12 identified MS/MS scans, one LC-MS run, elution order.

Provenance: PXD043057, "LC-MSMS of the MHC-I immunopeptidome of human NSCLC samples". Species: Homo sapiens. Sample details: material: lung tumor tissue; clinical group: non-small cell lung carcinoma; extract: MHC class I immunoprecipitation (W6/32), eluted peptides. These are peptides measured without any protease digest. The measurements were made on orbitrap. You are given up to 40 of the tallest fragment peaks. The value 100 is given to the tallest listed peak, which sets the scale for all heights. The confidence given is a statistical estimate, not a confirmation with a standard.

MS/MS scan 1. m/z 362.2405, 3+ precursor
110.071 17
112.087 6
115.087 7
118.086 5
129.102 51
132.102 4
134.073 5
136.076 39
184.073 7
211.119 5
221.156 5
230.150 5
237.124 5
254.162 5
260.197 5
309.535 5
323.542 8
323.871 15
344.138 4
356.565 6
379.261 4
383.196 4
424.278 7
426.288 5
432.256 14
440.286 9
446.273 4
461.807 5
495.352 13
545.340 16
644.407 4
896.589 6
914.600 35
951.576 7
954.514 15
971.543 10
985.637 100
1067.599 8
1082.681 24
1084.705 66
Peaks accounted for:
y1 +V	118.09
y4 +SRA	432.26
y5 +L	545.34
y6 +V	644.41
b3^2+ +RRK	221.16
b7	896.59
b3-NH3	424.28
b7-NH3^2+	440.29
parent-NH3^3+	356.57
parent	1084.71
immonium R-NH3	112.09
Suggested sequence: RRKVLSRAV - fairly high, 90%
Molecular formula: C46H89N19O11
Explained intensity: 25%
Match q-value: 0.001
Protein's organism: Homo sapiens

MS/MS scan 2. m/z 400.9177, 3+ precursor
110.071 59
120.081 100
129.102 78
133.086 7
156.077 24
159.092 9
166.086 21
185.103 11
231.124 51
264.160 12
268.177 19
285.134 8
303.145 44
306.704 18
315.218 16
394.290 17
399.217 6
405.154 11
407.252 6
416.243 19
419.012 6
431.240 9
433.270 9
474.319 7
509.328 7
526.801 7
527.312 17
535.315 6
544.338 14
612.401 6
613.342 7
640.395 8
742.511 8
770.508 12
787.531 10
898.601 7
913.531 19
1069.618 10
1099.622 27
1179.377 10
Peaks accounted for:
y1 +F	166.09
y2 +H	303.15
y3 +K	431.24
b3 +KRM	416.24
b4 +K	544.34
b6 +II	770.51
b7 +K	898.60
y2-H2O	285.13
b2-NH3	268.18
b3-NH3	399.22
b4-NH3	527.31
b4-NH3^2+	264.16
b5-NH3	640.40
b8-H2O^2+	509.33
a6	742.51
immonium H	110.07
immonium F	120.08
Suggested sequence: KRMKIIKHF - high, 99%
Molecular formula: C56H97N17O10S
Explained intensity: 50%
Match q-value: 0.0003

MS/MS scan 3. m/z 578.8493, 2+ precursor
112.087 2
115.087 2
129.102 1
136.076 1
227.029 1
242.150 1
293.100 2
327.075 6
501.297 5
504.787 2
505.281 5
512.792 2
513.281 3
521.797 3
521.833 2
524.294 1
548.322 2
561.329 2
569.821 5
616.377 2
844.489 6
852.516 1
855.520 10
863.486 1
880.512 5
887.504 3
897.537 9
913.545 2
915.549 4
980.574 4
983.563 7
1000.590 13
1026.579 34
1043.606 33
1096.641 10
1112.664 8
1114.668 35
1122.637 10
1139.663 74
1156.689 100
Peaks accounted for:
y5	616.38
y7 +VE	844.49
y8 +R	1000.59
b7	897.54
y2-H2O	242.15
y8-NH3	983.56
b4-NH3	524.29
b7-NH3	880.51
b8-NH3^2+	504.79
parent	1156.69
immonium R-NH3	112.09
Suggested sequence: RRVEVTRQL - fairly high, 90%
Molecular formula: C48H89N19O14
Explained intensity: 35%
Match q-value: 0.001
Protein's organism: Homo sapiens

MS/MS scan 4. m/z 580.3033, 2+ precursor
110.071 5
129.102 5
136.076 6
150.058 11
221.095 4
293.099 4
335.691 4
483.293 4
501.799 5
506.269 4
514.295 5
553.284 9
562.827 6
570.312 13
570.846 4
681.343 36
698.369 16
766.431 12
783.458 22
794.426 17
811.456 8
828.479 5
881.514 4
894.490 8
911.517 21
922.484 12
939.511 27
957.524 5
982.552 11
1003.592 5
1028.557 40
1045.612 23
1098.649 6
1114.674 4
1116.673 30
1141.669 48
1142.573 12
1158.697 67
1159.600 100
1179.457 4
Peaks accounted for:
y1 +M	150.06
y2 +A	221.10
b4	570.31
b5 +Q	698.37
b6 +I	811.46
b7 +Q	939.51
b4-NH3	553.28
b5-NH3	681.34
b6-NH3	794.43
b7-NH3	922.48
a6	783.46
a7	911.52
parent	1159.60
Suggested sequence: RRQEQIQAM - high, 98%
Molecular formula: C46H82N18O15S
Explained intensity: 47%
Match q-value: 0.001
Protein's organism: Homo sapiens

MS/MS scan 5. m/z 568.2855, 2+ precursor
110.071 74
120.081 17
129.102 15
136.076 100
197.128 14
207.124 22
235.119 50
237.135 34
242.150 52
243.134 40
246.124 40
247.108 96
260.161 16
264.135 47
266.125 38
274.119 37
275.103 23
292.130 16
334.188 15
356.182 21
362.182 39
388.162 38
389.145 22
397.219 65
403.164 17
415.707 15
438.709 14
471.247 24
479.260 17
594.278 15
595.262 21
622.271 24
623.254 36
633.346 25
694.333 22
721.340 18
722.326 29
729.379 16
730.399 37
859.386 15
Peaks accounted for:
y2 +QL	260.16
y3 +H	397.22
y5 +HV	633.35
y6 +P	730.40
b2 +QY	292.13
b7^2+	438.71
y2-H2O	242.15
y2-NH3	243.13
y4-NH3	479.26
b2-H2O	274.12
b2-NH3	275.10
b3-H2O	388.16
b3-NH3	389.15
b5-H2O	622.27
b5-NH3	623.25
b6-H2O	721.34
b6-NH3	722.33
b7-NH3	859.39
a2	264.14
int(PH-CO)	207.12
int(PH)	235.12
int(HV)	237.14
int(HQ)	266.13
int(PHV)	334.19
int(PHVH)	471.25
immonium H	110.07
immonium Y	136.08
Suggested sequence: QYNPHVHQL - high, 99%
Molecular formula: C51H74N16O14
Explained intensity: 73%
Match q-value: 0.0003
Protein's organism: Homo sapiens

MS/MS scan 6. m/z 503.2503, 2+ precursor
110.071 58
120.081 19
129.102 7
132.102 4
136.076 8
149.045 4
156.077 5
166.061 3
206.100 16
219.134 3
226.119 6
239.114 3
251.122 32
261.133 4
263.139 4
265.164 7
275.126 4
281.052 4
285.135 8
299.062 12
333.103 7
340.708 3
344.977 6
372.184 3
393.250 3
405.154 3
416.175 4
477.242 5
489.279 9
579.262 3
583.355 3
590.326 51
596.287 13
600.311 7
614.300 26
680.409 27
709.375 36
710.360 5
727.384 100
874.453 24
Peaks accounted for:
y1 +L	132.10
y2 +S	219.13
y4 +RN	489.28
y5 +T	590.33
y6 +H	727.38
y7 +F	874.45
b3 +MFH	416.18
y6-H2O	709.38
y6-NH3	710.36
a2	251.12
int(HT)	239.11
int(FH)	285.14
immonium H	110.07
immonium F	120.08
Suggested sequence: MFHTRNSL - high, 99%
Molecular formula: C43H68N14O12S
Explained intensity: 65%
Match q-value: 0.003
Protein's organism: Homo sapiens

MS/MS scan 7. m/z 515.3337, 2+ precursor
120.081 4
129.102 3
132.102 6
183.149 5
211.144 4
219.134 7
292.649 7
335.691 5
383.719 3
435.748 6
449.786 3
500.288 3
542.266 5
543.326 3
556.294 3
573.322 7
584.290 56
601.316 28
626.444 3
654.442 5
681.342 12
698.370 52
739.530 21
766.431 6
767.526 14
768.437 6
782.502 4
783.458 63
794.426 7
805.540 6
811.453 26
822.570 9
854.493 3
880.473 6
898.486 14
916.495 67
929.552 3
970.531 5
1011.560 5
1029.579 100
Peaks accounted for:
y1 +L	132.10
b6	654.44
b7 +L	767.53
b8^2+ +M	449.79
a6	626.44
a7	739.53
Suggested sequence: KRLKGALML - fairly high, 90%
Molecular formula: C46H88N14O10S
Explained intensity: 9%
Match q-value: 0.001
Protein's organism: Homo sapiens

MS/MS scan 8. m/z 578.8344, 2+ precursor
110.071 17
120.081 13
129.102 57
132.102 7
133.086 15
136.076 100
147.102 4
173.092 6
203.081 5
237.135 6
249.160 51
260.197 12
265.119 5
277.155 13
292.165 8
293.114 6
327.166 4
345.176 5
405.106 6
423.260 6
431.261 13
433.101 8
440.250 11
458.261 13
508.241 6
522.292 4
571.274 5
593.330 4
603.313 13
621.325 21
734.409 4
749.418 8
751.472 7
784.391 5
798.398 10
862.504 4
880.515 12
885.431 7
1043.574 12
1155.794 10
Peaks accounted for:
y1 +I	132.10
y2 +K	260.20
y3 +Y	423.26
y6 +SKL	751.47
y7 +E	880.52
y8 +Y	1043.57
y8^2+	522.29
b2 +LY	277.16
b5 +ESK	621.33
b6 +L	734.41
y7-H2O	862.50
b5-H2O	603.31
a2	249.16
a5	593.33
int(YE-CO)	265.12
int(YK)	292.17
int(YE)	293.11
int(ESK-H2O)	327.17
int(ESK)	345.18
int(ESKL)	458.26
int(YESK)	508.24
immonium Y	136.08
Suggested sequence: LYESKLYKI - high, 99%
Molecular formula: C56H89N11O15
Explained intensity: 61%
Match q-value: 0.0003
Protein's organism: Homo sapiens

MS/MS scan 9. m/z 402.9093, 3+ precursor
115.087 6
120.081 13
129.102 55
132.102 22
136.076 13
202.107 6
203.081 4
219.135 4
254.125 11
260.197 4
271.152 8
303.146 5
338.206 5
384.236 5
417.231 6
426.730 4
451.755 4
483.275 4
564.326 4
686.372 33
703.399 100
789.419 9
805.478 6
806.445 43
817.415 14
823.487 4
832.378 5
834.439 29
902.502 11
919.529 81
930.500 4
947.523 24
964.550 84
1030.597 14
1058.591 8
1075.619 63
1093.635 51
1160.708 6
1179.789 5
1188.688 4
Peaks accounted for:
y1 +L	132.10
y2 +K	260.20
y6	823.49
b2 +NR	271.15
b3 +I	384.24
b5 +YR	703.40
b6 +M	834.44
b7 +I	947.52
b8 +K	1075.62
b2-NH3	254.13
b5-NH3	686.37
b6-NH3	817.42
b7-NH3	930.50
b8-NH3	1058.59
a6	806.45
a7	919.53
immonium Y	136.08
Suggested sequence: NRIYRMIKL - high, 99%
Molecular formula: C54H95N17O12S
Explained intensity: 60%
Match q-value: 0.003

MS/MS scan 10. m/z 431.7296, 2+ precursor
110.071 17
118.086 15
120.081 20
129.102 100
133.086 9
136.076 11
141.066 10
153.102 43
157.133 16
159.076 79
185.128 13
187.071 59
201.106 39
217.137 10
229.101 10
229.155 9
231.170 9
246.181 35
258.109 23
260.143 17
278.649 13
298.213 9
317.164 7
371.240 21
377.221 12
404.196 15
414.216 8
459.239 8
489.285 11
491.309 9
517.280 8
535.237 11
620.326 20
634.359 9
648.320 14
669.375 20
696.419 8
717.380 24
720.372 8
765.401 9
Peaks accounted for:
y1 +V	118.09
y2 +L	231.17
y6	634.36
y7 +M	765.40
b2 +PM	229.10
b4 +GK	414.22
a2	201.11
Suggested sequence: PMGKSMLV - fairly high, 90%
Molecular formula: C37H67N9O10S2
Explained intensity: 13%
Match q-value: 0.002
Protein's organism: Homo sapiens

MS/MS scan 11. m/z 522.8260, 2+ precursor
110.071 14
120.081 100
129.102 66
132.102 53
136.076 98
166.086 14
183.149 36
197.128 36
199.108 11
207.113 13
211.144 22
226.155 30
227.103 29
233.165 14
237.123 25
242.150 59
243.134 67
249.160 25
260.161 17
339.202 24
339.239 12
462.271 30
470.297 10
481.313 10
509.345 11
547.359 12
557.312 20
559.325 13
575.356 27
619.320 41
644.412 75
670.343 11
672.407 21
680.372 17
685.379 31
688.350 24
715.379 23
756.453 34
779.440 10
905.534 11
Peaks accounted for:
y1 +L	132.10
y2 +Q	260.16
y4 +PL	470.30
b4	462.27
b5 +I	575.36
b6 +P	672.41
y2-H2O	242.15
y2-NH3	243.13
a2	249.16
a5	547.36
a6	644.41
int(PLQ)	339.20
immonium Y	136.08
Suggested sequence: IYKGIPLQL - high, 99%
Molecular formula: C51H85N11O12
Explained intensity: 43%
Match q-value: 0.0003
Protein's organism: Homo sapiens

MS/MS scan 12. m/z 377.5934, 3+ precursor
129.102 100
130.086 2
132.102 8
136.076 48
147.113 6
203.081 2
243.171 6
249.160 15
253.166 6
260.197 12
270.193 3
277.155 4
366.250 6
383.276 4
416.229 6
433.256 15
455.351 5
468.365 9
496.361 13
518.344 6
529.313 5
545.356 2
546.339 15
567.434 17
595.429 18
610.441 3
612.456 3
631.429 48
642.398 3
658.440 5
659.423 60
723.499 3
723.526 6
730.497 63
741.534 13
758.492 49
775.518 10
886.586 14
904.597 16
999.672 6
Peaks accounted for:
y1 +L	132.10
y2 +K	260.20
y6	741.53
b2 +IY	277.16
b4 +LR	546.34
b5 +L	659.42
b8 +LVK	999.67
y2-NH3	243.17
b4-NH3	529.31
b5-NH3	642.40
a2	249.16
a4	518.34
a5	631.43
int(LRL)	383.28
int(YLR)	433.26
int(LRLL)	496.36
immonium Y	136.08
Suggested sequence: IYLRLLVKL - high, 98%
Molecular formula: C56H99N13O11
Explained intensity: 44%
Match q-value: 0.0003
Protein's organism: Homo sapiens